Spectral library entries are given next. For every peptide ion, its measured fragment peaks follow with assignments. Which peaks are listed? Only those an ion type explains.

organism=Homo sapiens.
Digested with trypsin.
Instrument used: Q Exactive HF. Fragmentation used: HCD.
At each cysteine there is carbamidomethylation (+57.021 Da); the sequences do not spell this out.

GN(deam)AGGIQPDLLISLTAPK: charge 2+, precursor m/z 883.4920
1167.699,1000 "y11"
443.225,404 "a6"
244.165,316 "y2"
129.102,303 "y1-H2O"
1295.754,251 "y12"
147.113,220 "y1"
453.207,214 "b6-H2O"
616.369,184 "y6"
599.277,167 "b7"
1278.739,167 "y12-NH3"
639.377,152 "y12-H2O^2"
471.216,139 "b6"
340.124,137 "b5-H2O"
358.135,134 "b5"
228.134,133 "int GGI"
581.265,120 "b7-H2O"
729.446,100 "y7"
130.086,97 "y1-NH3"
244.092,94 "b3"
301.114,87 "b4"
315.202,86 "y3"
571.282,77 "a7"
416.250,77 "y4"
439.252,76 "int PDLL"
Conf.: secure, 98%

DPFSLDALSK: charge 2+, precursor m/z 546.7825
120.081,1000 "imm(F)"
733.409,671 "y7"
185.092,516 "a2"
880.477,398 "y8"
213.087,351 "b2"
533.296,249 "y5"
234.144,234 "y2"
646.376,216 "y6"
418.266,159 "y4"
360.156,135 "b3"
387.187,132 "int SLDA"
489.269,119 "y9^2"
129.103,114 "y1-H2O"
217.135,105 "int PF-CO"
347.230,97 "y3"
147.112,94 "y1"
480.263,80 "y9-H2O^2"
245.128,70 "int PF"
342.145,58 "b3-H2O"
429.176,53 "b4-H2O"
Conf.: secure, 99%